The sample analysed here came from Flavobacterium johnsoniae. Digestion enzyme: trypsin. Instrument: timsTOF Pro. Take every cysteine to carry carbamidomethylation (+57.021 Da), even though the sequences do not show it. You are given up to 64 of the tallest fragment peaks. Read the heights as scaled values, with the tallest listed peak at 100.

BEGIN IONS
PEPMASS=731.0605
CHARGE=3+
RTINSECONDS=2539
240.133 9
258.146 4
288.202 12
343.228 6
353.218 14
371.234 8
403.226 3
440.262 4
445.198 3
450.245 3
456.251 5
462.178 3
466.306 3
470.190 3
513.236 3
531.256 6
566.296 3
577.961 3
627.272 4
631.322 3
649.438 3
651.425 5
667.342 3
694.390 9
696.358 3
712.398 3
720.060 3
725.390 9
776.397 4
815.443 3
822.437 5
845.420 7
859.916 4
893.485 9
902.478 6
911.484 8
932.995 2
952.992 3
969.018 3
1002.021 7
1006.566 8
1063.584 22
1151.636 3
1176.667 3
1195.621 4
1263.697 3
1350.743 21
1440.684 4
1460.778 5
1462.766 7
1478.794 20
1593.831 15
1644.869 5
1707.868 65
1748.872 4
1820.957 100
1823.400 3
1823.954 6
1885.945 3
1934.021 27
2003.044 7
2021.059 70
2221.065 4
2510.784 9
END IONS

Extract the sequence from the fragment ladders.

The precursor m/z of 731.0605 at charge 3+ translates to a neutral mass of 2190.160 Da.

y series | from C-terminus | start H2O + H+ (19.018):
y2 288.202: +269.184 = a gap (could be L/I + R, in either order)
y3 403.226: +115.024 = D
y5 694.390: +291.164 = a gap (could be K + Y, in either order)
y6 822.437: +128.047 = Q
y7 893.485: +71.048 = A
y8 1006.566: +113.081 = L/I
y9 1063.584: +57.018 = G
y10 1176.667: +113.083 = L/I
y11 1263.697: +87.030 = S
y12 1350.743: +87.046 = S
y13 1478.794: +128.051 = Q
y14 1593.831: +115.037 = D
y15 1707.868: +114.037 = N
y16 1820.957: +113.089 = L/I
y18 2021.059: +200.102 = a gap (could be L/I + S, or T + V, in either order)
From the last y ion up to MH+: 170.11 = a gap (could be A + V, or G + L/I, in either order)

b ladder, starting at 1.007 for a proton, read from the N-terminus:
b(n) 258.146: +257.139 = a gap (could be E + K, or R + T, in either order)
b(n) 371.234: +113.088 = L/I

b 258.146 plus y 2021.059 differs from the neutral mass plus two protons by 87.03 = S

Putting the steps together: <170.11>SLLNDQSSLGLAQ<291.164>D<269.184>. This is not a full sequence. Mass does not tell L from I, so L stands for either.

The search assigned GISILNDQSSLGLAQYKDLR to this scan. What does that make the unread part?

The gap of 170.11 is GI, calculated 170.106.
The gap of 291.164 is YK, calculated 291.158.
The gap of 269.184 is LR, calculated 269.185.
Its calculated mass is 2190.164 Da, and the precursor gives 2190.160.

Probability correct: 0.99
Fragment ions: 240.133 (b3-H2O), 258.146 (b3), 288.202 (y2), 353.218 (b4-H2O), 371.234 (b4), 403.226 (y3), 466.306 (b5-H2O), 694.390 (y5), 696.358 (b7-NH3), 725.390 (parent-NH3+++), 822.437 (y6), 845.420 (y15-H2O++), 893.485 (y7), 902.478 (y16-NH3++), 1002.021 (y18-H2O++), 1006.566 (y8), 1063.584 (y9), 1176.667 (y10), 1263.697 (y11), 1350.743 (y12), 1460.778 (y13-H2O), 1478.794 (y13), 1593.831 (y14), 1707.868 (y15), 1820.957 (y16), 1885.945 (b18-H2O), 1934.021 (y17), 2003.044 (y18-H2O), 2021.059 (y18)